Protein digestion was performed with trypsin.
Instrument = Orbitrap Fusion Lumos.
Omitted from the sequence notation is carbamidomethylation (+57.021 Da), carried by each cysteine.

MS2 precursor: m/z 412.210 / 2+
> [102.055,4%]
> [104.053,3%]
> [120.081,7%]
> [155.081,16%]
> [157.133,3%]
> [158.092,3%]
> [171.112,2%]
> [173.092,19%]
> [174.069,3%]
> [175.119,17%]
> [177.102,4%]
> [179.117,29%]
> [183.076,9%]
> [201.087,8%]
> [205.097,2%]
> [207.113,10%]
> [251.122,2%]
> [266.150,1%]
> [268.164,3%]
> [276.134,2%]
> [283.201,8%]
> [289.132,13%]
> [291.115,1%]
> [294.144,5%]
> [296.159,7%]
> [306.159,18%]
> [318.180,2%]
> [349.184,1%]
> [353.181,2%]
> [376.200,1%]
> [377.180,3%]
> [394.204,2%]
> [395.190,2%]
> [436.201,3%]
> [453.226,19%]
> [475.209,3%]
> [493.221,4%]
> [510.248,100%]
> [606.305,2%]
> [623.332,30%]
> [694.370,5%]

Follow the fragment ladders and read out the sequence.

With m/z 412.210 and charge 2+, the precursor has a neutral mass of 822.405 Da.

From a start of water plus a proton (19.018), the y ions read from the C-terminal end:
y1 175.119: +156.101 = R
y2 306.159: +131.040 = M
y3 453.226: +147.067 = F
y4 510.248: +57.022 = G
y5 623.332: +113.084 = L/I
y6 694.370: +71.038 = A
Last y -> MH+ (whole peptide): 129.04 = E

EALGFMR is the matched peptide, and its calculated mass is 822.406 Da. The ladders do not distinguish L from I.

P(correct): 99%
Annotated peaks: [(510.25, "y4"), (623.33, "y5"), (453.23, "y3"), (173.09, "a2"), (306.16, "y2"), (175.12, "y1"), (289.13, "y2-NH3"), (183.08, "b2-H2O"), (201.09, "b2"), (120.08, "F immonium"), (296.16, "b3-H2O"), (694.37, "y6"), (493.22, "y4-NH3"), (102.06, "a1"), (177.10, "int GF-CO"), (104.05, "M immonium"), (158.09, "y1-NH3"), (436.20, "y3-NH3"), (205.10, "int GF"), (318.18, "int LGF"), (171.11, "int LG"), (353.18, "b4-H2O"), (606.31, "y5-NH3")]